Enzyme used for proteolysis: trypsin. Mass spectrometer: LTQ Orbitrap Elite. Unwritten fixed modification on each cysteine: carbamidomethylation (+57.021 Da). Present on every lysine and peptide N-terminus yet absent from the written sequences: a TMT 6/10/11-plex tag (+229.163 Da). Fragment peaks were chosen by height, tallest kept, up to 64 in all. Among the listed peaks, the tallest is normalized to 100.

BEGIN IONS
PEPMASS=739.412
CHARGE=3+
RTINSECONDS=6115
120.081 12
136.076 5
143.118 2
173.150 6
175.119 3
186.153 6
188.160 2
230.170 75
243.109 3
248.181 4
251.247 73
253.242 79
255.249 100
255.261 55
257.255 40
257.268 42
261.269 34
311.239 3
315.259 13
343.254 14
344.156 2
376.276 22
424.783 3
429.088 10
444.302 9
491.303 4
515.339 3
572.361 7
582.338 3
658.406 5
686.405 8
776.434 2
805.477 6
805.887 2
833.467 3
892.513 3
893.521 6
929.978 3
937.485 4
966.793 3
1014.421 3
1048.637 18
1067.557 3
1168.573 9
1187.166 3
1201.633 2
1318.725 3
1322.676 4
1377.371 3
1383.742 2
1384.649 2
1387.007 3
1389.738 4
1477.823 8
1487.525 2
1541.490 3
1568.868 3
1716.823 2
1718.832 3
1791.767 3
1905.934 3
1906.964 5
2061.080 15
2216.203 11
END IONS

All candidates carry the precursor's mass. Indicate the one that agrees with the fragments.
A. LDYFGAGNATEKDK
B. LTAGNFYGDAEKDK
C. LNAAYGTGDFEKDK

Answer B: LTAGNFYGDAEKDK.

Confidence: very high, 99%
Peak identities: [(376.276, "y1"), (491.303, "y2"), (424.783, "y3^2+"), (1048.637, "y5"), (582.338, "y6^2+"), (1383.742, "y8"), (937.485, "y13^2+"), (343.254, "b1"), (444.302, "b2"), (515.339, "b3"), (572.361, "b4"), (686.405, "b5"), (833.467, "b6"), (1168.573, "b9"), (315.259, "a1"), (658.406, "a5"), (805.477, "a6"), (2216.203, "prec"), (120.081, "Imm-F"), (136.076, "Imm-Y"), (230.170, "tag ion")]